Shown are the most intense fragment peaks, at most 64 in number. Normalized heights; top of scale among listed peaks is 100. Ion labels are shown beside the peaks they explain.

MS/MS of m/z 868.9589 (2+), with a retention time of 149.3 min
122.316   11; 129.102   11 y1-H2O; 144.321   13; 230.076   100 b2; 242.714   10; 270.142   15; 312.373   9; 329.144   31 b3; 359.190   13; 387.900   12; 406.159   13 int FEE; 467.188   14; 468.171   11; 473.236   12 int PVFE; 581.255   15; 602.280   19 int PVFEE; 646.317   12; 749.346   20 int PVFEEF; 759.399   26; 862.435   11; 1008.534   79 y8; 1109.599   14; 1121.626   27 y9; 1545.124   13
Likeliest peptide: DNVSSLLPVFEEFLK
Confidence in the match: 0.90
Lower-ranked matches: none
Error: -0.0 ppm; Cleavages seen: 4 of 14; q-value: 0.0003; Taxon: Sparus aurata; Neutral mass: 1735.903 Da; Order taken from the database: D1-N2, S4-L6, P8-K15

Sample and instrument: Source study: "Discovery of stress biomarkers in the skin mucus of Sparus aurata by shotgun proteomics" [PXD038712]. Taxon: Sparus aurata. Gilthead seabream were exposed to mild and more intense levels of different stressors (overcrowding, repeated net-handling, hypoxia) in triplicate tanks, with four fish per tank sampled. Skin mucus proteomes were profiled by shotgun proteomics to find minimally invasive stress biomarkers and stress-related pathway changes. The sample: material: skin mucus; treatment: hypoxia. The proteins had been digested by trypsin. Recorded on Q Exactive.